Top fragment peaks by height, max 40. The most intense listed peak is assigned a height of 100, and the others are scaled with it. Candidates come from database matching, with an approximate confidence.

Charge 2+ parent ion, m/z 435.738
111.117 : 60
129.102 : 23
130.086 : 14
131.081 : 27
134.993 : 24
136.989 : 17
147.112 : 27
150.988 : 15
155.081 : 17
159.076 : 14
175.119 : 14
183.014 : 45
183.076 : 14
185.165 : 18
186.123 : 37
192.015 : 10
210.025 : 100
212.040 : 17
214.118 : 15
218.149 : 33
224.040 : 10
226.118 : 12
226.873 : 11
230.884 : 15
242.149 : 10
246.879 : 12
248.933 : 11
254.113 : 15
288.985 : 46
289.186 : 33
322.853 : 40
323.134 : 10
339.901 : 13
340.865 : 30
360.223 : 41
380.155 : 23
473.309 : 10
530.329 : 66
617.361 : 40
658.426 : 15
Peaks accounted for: 129.102 y1-18 | 130.086 y1-17 | 147.112 y1 | 155.081 a2 | 183.076 b2 | 214.118 int. AAA | 218.149 y2 | 226.118 a3 | 242.149 int. GLA | 254.113 b3 | 289.186 y3 | 323.134 b4-18 | 360.223 y4 | 380.155 b5-18 | 473.309 y5 | 530.329 y6 | 617.361 y7
Putative IDs:
#1 [Gln->pyro-Glu]-QAASGLAAAK	0.99
Mods: cyclisation to pyroglutamate on the N-terminus
Elemental formula: C37H63N11O13
Share of listed intensity explained: 40%
Bond coverage: 8 of 9
Neutral mass: 869.461 Da

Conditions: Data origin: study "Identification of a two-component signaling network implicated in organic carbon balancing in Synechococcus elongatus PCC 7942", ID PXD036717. The sample was sourced from Synechococcus elongatus PCC 7942 = FACHB-805. Conditions of this sample: strain: PCC 7942; material: cells; genotype: sucrose export strain (CscB-SPS); extract: streptavidin-enriched biotinylated proteins; comparison: ManS-APEX2 bait versus parent strain without fusion. Protein digestion was performed with trypsin. Acquired on Q Exactive. Fragment m/z values are singly charged equivalents where a charge could be assigned, and as recorded otherwise.